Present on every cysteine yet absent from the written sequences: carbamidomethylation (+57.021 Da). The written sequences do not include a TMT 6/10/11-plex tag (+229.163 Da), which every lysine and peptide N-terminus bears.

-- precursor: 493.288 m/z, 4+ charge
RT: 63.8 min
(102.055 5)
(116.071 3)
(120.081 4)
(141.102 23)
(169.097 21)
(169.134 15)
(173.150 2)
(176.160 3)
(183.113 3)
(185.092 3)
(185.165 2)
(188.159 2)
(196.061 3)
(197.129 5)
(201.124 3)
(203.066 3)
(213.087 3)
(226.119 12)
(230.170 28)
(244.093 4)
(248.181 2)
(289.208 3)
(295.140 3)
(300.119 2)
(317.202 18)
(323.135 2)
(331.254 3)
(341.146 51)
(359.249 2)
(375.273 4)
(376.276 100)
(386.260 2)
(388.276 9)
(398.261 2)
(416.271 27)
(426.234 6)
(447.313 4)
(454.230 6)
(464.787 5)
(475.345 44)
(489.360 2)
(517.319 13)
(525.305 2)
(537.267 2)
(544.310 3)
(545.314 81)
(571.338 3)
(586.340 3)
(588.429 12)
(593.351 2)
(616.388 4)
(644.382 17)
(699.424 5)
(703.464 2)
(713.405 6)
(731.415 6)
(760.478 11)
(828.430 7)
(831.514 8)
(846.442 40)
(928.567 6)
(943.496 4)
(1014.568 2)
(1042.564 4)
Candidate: SVEVSDPVPAGDLVK
Estimated probability: 99%
Modifications: only the fixed ones | Elemental formula: C82[13C]8H150N18[15N]2O28 | Monoisotopic mass: 1969.1138 Da | Cleavages seen: 13 of 14 | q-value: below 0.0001 | From protein: Protein-glutamine gamma-glutamyltransferase 2 (Tgm2, P21981) | Precursor neutral mass: 1969.123 Da
Peak assignments: y1 376.276, y2 475.345, y3 588.429, y5 760.478, y6 831.514, y7 928.567, y7++ 464.787, b1 317.202, b2 416.271, b3 545.314, b4 644.382, b5 731.415, b6 846.442, b7 943.496, b8 1042.564, y1-NH3 359.249, b2-H2O 398.261, b6-H2O 828.430, a1 289.208, a2 388.276, a3 517.319, a4 616.388, a8 1014.568, internal-PA-CO 141.102, internal-PA 169.097, internal-PV-CO 169.134, internal-DP-CO 185.092, internal-PV 197.129, internal-SD 203.066, internal-DP 213.087, internal-PAG 226.119, internal-AGD 244.093, internal-SDP 300.119, internal-PAGD 341.146, internal-PAGDL 454.230, internal-PVPAGD 537.267, imm. E 102.055, cleaved tag 230.170

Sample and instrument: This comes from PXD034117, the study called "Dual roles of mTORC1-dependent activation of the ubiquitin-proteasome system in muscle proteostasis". This sample is of Mus musculus origin. Experimental condition: material: skeletal muscle. The digesting enzyme was trypsin. MS/MS acquired on Q Exactive HF.